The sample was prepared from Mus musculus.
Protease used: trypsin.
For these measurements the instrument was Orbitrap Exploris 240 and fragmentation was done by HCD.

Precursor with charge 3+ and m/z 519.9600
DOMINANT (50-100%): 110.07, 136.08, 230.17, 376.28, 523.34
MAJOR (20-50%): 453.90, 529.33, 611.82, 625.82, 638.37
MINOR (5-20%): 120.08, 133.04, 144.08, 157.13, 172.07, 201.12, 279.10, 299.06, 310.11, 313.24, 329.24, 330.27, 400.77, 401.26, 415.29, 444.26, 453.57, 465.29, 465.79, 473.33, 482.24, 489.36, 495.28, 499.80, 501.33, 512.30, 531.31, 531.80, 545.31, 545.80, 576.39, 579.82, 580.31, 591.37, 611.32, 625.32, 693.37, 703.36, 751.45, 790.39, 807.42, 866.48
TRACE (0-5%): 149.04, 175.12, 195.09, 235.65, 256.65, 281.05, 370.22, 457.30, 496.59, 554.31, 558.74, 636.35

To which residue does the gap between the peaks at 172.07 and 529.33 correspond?
The spacing comes out at 357.26. That corresponds to lysine (K) with a TMT 6/10/11-plex tag, residue mass 357.26.

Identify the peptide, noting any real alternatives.
1. NGK(tmt)YDLDFK(tmt) (99%)

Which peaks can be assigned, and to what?
120.08 = F immonium, 136.08 = Y immonium, 144.08 = a2, 172.07 = b2, 230.17 = tag ion, 256.65 = b3-NH3²⁺, 376.28 = y1, 501.33 = a3, 512.30 = b3-NH3, 523.34 = y2, 529.33 = b3, 636.35 = int. K(tmt)YD, 638.37 = y3, 693.37 = int. GK(tmt)YD, 751.45 = y4, 790.39 = b5-NH3, 807.42 = b5, 866.48 = y5

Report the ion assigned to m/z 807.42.
mz=807.42; ion=b5; description=the first 5 residues (NGKYD), charge 1+

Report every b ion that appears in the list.
b2, b3 and b5.

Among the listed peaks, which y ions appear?
y1, y2, y3, y4 and y5.